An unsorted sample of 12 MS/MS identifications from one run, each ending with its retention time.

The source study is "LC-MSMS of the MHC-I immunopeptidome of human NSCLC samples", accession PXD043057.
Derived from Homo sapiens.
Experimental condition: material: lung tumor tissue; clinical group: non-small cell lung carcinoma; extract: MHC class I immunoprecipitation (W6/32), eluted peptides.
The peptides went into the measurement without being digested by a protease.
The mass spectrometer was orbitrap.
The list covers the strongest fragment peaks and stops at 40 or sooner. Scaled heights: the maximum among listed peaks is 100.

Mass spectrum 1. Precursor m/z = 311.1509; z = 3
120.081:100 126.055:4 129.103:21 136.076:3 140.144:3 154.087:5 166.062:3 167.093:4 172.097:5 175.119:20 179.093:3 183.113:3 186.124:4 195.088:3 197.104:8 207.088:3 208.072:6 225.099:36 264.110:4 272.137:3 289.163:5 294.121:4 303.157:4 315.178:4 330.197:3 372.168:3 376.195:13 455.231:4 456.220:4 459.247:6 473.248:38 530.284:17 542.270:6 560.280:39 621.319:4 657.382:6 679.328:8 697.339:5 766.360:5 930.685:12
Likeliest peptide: FSHSPSNR, probability 99%
Fragment matches:
  120.08 imm. F
  175.12 y1
  197.10 int. SH-CO
  207.09 int. SH-H2O
  225.10 int. SH
  272.14 y2-NH3
  289.16 y2
  372.17 b3
  376.20 y3
  456.22 y4-NH3
  473.25 y4
  542.27 y5-H2O
  560.28 y5
  679.33 y6-H2O
  697.34 y6
  766.36 y7-H2O
Eluted at 14.1 min

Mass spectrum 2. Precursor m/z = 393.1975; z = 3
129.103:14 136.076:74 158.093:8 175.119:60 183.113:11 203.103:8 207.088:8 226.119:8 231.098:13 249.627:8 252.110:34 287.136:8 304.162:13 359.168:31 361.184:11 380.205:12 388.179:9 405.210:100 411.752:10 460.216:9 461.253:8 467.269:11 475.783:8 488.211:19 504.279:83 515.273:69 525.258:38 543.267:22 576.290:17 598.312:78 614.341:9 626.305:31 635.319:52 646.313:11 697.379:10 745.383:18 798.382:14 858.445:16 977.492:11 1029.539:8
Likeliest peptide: HNKYMVTER, probability 99%
Fragment matches:
  136.08 imm. Y
  158.09 y1-NH3
  175.12 y1
  203.10 int. TE-CO
  231.10 int. TE
  252.11 b2
  287.14 y2-NH3
  304.16 y2
  380.21 b3
  388.18 y3-NH3
  405.21 y3
  504.28 y4
  515.27 a4
  525.26 b4-H2O
  543.27 b4
  635.32 y5
  798.38 y6
Another precursor seems to contribute: RSDELTRHY (3+, m/z 392.86): b3 359.17, b4 488.21, y4 576.29, b7 858.45
Eluted at 26.9 min

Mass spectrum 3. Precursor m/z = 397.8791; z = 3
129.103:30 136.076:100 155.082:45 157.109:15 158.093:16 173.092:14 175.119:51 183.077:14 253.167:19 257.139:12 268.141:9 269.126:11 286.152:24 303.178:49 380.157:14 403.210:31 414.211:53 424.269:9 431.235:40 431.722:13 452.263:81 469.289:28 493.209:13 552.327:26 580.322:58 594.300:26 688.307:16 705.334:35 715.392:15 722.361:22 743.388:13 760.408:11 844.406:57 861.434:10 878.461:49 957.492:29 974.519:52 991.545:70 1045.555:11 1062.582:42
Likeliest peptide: EALRQYQQR, probability 99%
Fragment matches:
  136.08 imm. Y
  157.11 y1-H2O
  158.09 y1-NH3
  173.09 a2
  175.12 y1
  183.08 b2-H2O
  286.15 y2-NH3
  303.18 y2
  414.21 y3-NH3
  431.24 y3
  452.26 b4-H2O
  469.29 int. ALRQ
  580.32 b5-H2O
  594.30 y4
  705.33 y5-NH3
  722.36 y5
  743.39 b6-H2O
  861.43 y6-NH3
  878.46 y6
  974.52 y7-NH3
  991.55 y7
  1045.56 y8-NH3
  1062.58 y8
Eluted at 23.3 min

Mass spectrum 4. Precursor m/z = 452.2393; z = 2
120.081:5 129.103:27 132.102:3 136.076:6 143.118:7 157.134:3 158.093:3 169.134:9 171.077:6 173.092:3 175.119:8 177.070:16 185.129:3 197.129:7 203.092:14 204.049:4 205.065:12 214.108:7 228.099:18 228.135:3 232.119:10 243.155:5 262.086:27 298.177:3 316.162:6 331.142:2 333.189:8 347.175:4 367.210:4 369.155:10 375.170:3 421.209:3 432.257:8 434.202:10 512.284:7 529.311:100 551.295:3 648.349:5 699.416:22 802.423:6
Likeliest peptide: TCGLPVTGR, probability 99%
Fragment matches:
  158.09 y1-NH3
  169.13 int. PV-CO
  175.12 y1
  177.07 a2
  197.13 int. PV
  205.07 b2
  262.09 b3
  298.18 int. PVT
  316.16 y3-NH3
  333.19 y3
  347.18 a4
  375.17 b4
  432.26 y4
  512.28 y5-NH3
  529.31 y5
  699.42 y7
  802.42 y8
Eluted at 47.4 min

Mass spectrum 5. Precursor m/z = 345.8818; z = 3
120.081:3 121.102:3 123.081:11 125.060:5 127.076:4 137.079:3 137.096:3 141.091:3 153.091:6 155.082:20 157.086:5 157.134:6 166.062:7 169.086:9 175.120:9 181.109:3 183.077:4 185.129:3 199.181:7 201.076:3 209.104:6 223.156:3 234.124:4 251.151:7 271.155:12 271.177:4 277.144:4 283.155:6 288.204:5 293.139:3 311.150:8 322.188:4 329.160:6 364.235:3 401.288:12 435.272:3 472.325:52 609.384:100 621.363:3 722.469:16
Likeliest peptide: EALIHAILR, probability 95%
Fragment matches:
  157.13 int. AL-CO
  175.12 y1
  181.11 int. HA-CO
  183.08 b2-H2O
  185.13 int. AL
  209.10 int. HA
  223.16 int. IH-CO
  251.15 int. IH
  271.18 y2-NH3
  288.20 y2
  322.19 int. IHA
  364.24 int. LIH
  401.29 y3
  435.27 int. ALIH
  472.33 y4
  609.38 y5
  722.47 y6
Eluted at 88.5 min

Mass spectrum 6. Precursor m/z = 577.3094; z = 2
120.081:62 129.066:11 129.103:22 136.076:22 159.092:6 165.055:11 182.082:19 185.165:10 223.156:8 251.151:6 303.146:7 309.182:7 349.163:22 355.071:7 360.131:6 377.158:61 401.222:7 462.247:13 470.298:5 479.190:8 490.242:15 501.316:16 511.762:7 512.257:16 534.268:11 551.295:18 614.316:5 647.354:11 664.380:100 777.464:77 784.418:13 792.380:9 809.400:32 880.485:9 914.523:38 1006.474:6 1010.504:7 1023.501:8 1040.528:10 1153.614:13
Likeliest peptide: [-17.0265]-QQHLYRVNI, probability 99%
Fragment matches:
  136.08 imm. Y
  223.16 int. HL-CO
  251.15 int. HL
  349.16 a3
  360.13 b3-NH3
  377.16 b3
  462.25 a4
  490.24 b4
  501.32 y4
  511.76 b8(2+)
  647.35 y5-NH3
  664.38 y5
  777.46 y6
  792.38 b6-NH3
  809.40 b6
  914.52 y7
  1153.61 precursor
Eluted at 77.3 min

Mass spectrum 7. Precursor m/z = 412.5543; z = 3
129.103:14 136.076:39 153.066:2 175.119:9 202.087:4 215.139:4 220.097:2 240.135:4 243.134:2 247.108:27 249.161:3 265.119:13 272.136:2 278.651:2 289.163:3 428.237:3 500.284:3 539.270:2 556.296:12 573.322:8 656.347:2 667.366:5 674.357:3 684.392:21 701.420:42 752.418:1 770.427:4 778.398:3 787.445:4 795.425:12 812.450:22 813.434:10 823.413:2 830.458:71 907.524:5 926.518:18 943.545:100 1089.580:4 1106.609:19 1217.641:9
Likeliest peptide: EYLEKQRNR, probability 99%
Fragment matches:
  136.08 imm. Y
  175.12 y1
  215.14 int. LE-CO
  243.13 int. LE
  265.12 a2
  272.14 y2-NH3
  278.65 y4-NH3(2+)
  289.16 y2
  428.24 y3-NH3
  556.30 y4-NH3
  573.32 y4
  684.39 y5-NH3
  701.42 y5
  812.45 y6-H2O
  813.43 y6-NH3
  830.46 y6
  926.52 y7-NH3
  943.55 y7
  1089.58 y8-NH3
  1106.61 y8
Eluted at 17.0 min

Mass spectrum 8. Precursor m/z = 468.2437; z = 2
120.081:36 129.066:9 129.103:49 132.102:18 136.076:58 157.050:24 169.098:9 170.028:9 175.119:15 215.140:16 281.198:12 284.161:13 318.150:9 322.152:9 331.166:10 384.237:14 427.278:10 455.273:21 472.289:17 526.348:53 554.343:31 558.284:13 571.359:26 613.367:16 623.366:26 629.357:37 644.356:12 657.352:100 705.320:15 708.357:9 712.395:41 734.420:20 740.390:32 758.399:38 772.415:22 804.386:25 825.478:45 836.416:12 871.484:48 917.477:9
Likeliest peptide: VQRAVCM[+15.9949]L, probability 99%
Fragment matches:
  132.10 y1
  215.14 y2-CH4SO
  318.15 y3-CH4SO
  384.24 b3
  427.28 a4
  455.27 b4
  526.35 a5
  554.34 b5
  629.36 a6
  644.36 y6-CH4SO
  657.35 b6
  708.36 y6
  740.39 b7-CH4SO
  772.42 y7-CH4SO
  804.39 b7
  836.42 y7
Eluted at 58.4 min

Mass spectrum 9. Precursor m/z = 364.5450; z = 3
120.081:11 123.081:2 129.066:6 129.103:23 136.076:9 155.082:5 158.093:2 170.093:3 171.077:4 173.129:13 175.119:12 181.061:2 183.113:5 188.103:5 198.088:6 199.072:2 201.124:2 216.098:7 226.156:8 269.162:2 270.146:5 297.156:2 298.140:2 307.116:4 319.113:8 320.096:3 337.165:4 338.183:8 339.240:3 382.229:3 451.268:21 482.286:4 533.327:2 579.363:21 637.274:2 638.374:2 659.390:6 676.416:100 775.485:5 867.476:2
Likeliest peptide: TNTVPKLYR, probability 99%
Fragment matches:
  136.08 imm. Y
  158.09 y1-NH3
  173.13 int. TV-CO
  175.12 y1
  183.11 int. TV-H2O
  188.10 a2
  198.09 b2-H2O
  199.07 b2-NH3
  201.12 int. TV
  216.10 b2
  226.16 int. PK
  338.18 y2
  339.24 int. PKL
  451.27 y3
  579.36 y4
  659.39 y5-NH3
  676.42 y5
  775.49 y6
Eluted at 46.0 min

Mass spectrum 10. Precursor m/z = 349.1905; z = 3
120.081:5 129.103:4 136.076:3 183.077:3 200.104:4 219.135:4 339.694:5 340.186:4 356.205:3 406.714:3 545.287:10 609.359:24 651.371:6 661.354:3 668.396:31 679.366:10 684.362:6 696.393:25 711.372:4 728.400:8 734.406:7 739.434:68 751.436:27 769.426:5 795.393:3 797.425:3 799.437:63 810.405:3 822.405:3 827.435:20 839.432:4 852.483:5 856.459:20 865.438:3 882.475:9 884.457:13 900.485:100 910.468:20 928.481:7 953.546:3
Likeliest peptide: AQRPRSMTV, probability 99%
Fragment matches:
  183.08 b2-NH3
  200.10 b2
  219.14 y2
  339.69 b6-H2O(2+)
  340.19 b6-NH3(2+)
  356.21 b3
  609.36 b5
  668.40 a6
  679.37 b6-NH3
  696.39 b6
  799.44 a7
  810.41 b7-NH3
  827.44 b7
  900.49 a8
  910.47 b8-H2O
  928.48 b8
Eluted at 31.1 min

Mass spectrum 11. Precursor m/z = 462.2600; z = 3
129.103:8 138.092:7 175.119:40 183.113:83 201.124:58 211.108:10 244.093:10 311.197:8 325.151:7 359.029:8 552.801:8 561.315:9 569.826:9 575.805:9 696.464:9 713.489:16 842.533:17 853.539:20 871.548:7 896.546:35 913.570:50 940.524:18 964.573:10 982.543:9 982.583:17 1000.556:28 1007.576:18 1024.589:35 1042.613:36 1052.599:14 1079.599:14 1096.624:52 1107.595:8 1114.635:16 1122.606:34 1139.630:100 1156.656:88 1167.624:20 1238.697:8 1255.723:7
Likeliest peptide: EVNEAELLRRR, probability 99%
Fragment matches:
  175.12 y1
  201.12 a2
  211.11 b2-H2O
  244.09 int. NE
  325.15 b3-H2O
  569.83 y9-H2O(2+)
  696.46 y5-NH3
  713.49 y5
  842.53 y6
  896.55 y7-NH3
  913.57 y7
  1042.61 y8
  1139.63 y9-NH3
  1156.66 y9
  1238.70 y10-NH3
  1255.72 y10
Eluted at 52.6 min

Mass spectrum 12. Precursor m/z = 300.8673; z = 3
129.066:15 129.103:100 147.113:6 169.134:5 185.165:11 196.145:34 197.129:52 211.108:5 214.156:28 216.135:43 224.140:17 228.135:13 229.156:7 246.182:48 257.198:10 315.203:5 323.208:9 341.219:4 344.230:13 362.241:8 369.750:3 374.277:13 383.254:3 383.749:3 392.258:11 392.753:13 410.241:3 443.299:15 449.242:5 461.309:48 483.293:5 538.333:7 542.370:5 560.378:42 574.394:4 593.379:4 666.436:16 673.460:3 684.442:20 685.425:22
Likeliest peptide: VQIVSKKV, probability 99%
Fragment matches:
  211.11 b2-NH3
  228.14 b2
  229.16 y2-NH3
  246.18 y2
  315.20 int. VSK
  323.21 b3-H2O
  341.22 b3
  344.23 int. SKK
  374.28 y3
  383.25 b7-H2O(2+)
  383.75 b7-NH3(2+)
  392.26 b7(2+)
  392.75 y7-NH3(2+)
  443.30 y4-H2O
  461.31 y4
  542.37 y5-H2O
  560.38 y5
  673.46 y6
Eluted at 33.7 min